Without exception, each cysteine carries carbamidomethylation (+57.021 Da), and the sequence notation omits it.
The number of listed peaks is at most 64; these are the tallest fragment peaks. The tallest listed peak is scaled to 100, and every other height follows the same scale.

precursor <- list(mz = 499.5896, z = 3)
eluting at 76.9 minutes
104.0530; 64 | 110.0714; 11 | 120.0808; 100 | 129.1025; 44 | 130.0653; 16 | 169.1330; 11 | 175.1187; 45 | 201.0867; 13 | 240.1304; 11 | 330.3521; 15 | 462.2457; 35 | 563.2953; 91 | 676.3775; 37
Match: KEIFDGMLTTWR - good, 90%
Matched intensity: 78%
Cleavages seen: 4 of 11
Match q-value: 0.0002
Neutral mass: 1495.747 Da
Peak labels:
175.12 y1
462.25 y3
563.30 y4
676.38 y5
240.13 b2-H2O
104.05 imm(M)
120.08 imm(F)

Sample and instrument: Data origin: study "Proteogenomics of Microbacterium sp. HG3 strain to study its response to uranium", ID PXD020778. The analysed material came from Microbacterium sp. Sample details: strain: HG3. The protease here was trypsin. The instrument was Q Exactive HF.